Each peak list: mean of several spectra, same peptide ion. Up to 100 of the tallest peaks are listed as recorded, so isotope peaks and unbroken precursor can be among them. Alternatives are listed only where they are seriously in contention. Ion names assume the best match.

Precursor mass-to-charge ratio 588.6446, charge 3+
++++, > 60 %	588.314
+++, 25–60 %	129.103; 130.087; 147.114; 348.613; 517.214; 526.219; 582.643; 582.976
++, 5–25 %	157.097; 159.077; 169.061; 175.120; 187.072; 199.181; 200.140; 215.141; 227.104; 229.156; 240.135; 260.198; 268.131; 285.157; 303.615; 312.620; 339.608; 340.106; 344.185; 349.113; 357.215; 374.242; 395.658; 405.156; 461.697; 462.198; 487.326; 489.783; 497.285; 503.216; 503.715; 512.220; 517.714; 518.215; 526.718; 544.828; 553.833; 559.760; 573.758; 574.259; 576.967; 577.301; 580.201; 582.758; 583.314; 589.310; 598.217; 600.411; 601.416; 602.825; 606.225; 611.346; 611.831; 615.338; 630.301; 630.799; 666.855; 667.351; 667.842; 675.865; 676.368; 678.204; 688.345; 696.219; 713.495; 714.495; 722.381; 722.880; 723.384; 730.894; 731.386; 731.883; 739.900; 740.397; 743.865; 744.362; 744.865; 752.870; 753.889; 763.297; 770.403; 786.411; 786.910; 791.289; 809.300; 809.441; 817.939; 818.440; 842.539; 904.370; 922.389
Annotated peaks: 147.114 [y1+]; 260.198 [y2+]; 374.242 [y3+]; 487.326 [y4+]; 600.411 [y5+]; 713.495 [y6+]; 842.539 [y7+]; 611.346 [y10++]; 675.865 [y11++]; 739.900 [y12++]; 817.939 [y14++]; 187.072 [b2+]; 696.219 [b6+]; 922.389 [b8+]; 129.103 [y1-H2O+]; 130.087 [y1-NH3+]; 357.215 [y3-NH3+]; 730.894 [y12-H2O++]; 731.386 [y12-NH3++]; 809.441 [y14-NH3++]; 169.061 [b2-H2O+]; 268.131 [b3-H2O+]; 526.219 [b5-NH3+]; 159.077 [a2+]; 582.643 [prec-H2O+++]; 157.097 [internal GV]; 285.157 [internal GVQ]; 582.976 [prec-H2O+++ M+1]; 583.314 [prec-H2O+++ M+2]; 601.416 [y5+ M+1]; 676.368 [y11++ M+1]; 714.495 [y6+ M+1]; 731.883 [y12-NH3++ M+1]; 740.397 [y12++ M+1]; 818.440 [y14++ M+1]
Proposed peptide: EGVQEDILEILLNLK, carrying a potassium ion in place of a proton (+37.956 Da) at an undetermined site (99%)
Source protein: DNA-directed RNA polymerase subunit alpha (rpoA, P0A7Z4)

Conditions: Organism(s): Escherichia coli. The fragmentation method was HCD.